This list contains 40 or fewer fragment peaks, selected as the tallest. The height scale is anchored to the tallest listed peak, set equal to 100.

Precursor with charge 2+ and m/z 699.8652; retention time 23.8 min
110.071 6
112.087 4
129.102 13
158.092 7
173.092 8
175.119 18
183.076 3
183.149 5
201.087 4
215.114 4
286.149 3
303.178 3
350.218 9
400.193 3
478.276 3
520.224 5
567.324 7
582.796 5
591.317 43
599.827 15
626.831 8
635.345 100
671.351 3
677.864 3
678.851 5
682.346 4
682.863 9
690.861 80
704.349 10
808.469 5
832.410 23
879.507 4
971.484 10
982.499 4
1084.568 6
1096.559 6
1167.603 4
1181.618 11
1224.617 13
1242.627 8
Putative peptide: EAPLRQLACNAGR - 0.99
Chemical formula: C57H99N21O18S
Calculated monoisotopic mass: 1397.7198 Da
Bond coverage: 9 of 12
Source protein: Chaperonin GroEL (groEL, B2UKV8)
Position in protein: 446-458
Taxon: Akkermansia muciniphila
Specificity: one end was not made by the enzyme
Order not shown by the fragments: P3-R5, C9-N10
Labelled peaks: 112.09 is R-17 immonium; 158.09 is y1-17; 173.09 is a2; 175.12 is y1; 183.08 is b2-18; 201.09 is b2; 215.11 is y2-17; 286.15 is y3-17; 303.18 is y3; 400.19 is y4-17; 520.22 is y5; 567.32 is b5; 591.32 is y11-17^2; 599.83 is y11^2; 626.83 is y12-17^2; 635.35 is y12^2; 690.86 is precursor-18^2; 704.35 is y7; 808.47 is b7; 832.41 is y8; 879.51 is b8; 971.48 is y9-17; 1084.57 is y10-17; 1096.56 is b10; 1167.60 is b11; 1181.62 is y11-17; 1224.62 is b12

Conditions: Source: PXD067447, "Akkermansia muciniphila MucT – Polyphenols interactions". The sample was sourced from Akkermansia muciniphila ATCC BAA-835. Proteins were cut into peptides with trypsin. Instrument: Orbitrap Exploris 480 (fragmentation by HCD).